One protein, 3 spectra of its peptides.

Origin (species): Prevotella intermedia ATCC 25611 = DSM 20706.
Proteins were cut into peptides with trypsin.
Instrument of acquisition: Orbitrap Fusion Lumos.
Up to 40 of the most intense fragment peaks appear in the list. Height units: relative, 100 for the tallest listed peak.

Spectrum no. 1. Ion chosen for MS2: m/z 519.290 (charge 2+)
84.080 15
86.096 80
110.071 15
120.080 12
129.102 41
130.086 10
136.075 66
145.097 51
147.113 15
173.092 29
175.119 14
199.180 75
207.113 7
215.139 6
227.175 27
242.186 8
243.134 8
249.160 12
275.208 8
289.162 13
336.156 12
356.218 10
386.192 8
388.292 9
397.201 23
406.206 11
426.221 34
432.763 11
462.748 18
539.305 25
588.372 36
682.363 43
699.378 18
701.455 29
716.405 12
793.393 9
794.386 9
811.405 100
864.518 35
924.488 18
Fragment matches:
175.119 y1
289.162 y2
426.221 y3
539.305 y4
682.363 y5
811.405 y6
406.206 y6^2+
924.488 y7
462.748 y7^2+
227.175 b2
356.218 b3
793.393 y6-H2O
794.386 y6-NH3
397.201 y6-H2O^2+
199.180 a2
215.139 LE-CO internal
243.134 LE internal
386.192 LEE(me) internal
86.096 immonium L/I
110.071 immonium H
Best hit: LLEE(me)IHNR, probability 0.90

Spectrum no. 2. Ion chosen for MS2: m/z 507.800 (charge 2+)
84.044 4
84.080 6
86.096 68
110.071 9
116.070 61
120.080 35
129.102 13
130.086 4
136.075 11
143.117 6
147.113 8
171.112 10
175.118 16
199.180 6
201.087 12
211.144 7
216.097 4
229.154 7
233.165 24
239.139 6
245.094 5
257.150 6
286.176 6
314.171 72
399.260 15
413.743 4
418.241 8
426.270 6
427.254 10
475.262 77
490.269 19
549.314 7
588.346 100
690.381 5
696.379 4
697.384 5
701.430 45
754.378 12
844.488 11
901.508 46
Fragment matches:
175.118 y1
418.241 y4
475.262 y5
588.346 y6
701.430 y7
844.488 y8
901.508 y9
171.112 b2
314.171 b3
427.254 b4
413.743 y8-H2O^2+
143.117 a2
286.176 a3
399.260 a4
201.087 GE(me) internal
229.154 E(me)I-CO internal
239.139 E(me)I-H2O internal
257.150 E(me)I internal
86.096 immonium L/I
Best hit: IGE(me)IIGGSVR, probability 0.90

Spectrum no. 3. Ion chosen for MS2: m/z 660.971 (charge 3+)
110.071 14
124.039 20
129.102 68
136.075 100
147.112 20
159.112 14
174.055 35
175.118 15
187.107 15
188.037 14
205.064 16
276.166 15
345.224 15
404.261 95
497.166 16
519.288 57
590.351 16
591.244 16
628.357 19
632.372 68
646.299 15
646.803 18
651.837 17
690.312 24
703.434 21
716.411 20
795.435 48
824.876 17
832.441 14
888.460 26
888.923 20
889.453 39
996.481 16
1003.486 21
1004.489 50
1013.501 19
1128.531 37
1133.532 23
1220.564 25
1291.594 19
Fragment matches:
147.112 y1
404.261 y3
519.288 y4
632.372 y5
795.435 y6
1013.501 y7
1128.531 y8
1291.594 y9
646.299 y9^2+
824.876 y12^2+
888.923 y13^2+
205.064 b2
591.244 b5
690.312 b6
129.102 y1-H2O
996.481 y7-NH3
497.166 YDW(diox) internal
136.075 immonium Y
646.803 y9^2+ iso1
Best hit: GM(ox)KEEVYDW(diox)YLDTRK, probability 0.90

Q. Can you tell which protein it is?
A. Asparagine--tRNA ligase (asnS, A0A2M8TUD0).

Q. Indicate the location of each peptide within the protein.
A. IGEIIGGSVR (468-477), LLEEIHNR (484-491), GMKEEVYDWYLDTRK (492-506).

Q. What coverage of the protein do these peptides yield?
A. In residues: 33 of 547, or 6%.